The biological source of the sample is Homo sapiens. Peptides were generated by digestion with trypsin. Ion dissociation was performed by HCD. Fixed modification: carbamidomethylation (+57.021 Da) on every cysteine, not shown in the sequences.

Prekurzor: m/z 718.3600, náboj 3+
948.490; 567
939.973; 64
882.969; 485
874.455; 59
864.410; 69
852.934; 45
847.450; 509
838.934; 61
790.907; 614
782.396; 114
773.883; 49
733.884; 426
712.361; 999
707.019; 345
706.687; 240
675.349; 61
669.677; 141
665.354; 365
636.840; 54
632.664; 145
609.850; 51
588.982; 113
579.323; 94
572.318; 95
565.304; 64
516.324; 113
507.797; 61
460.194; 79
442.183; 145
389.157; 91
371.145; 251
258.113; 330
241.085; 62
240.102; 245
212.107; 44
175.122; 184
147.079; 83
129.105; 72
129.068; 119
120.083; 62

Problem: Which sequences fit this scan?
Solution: EQMALNHGEEQ(deam)VRLWRR
Match probability: 98%

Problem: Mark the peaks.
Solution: 175.122 (y1), 240.102 (b2-18), 241.085 (b2-17), 258.113 (b2), 371.145 (b3-18), 442.183 (b4-18), 460.194 (b4), 507.797 (y7^2+), 572.318 (y8^2+), 588.982 (y14^3+), 632.664 (y15^3+), 636.840 (y9^2+), 665.354 (y10^2+), 675.349 (y16^3+), 712.361 (parent-18^3+), 733.884 (y11^2+), 782.396 (y12-17^2+), 790.907 (y12^2+), 838.934 (y13-17^2+), 847.450 (y13^2+), 874.455 (y14-17^2+), 882.969 (y14^2+), 939.973 (y15-17^2+), 948.490 (y15^2+)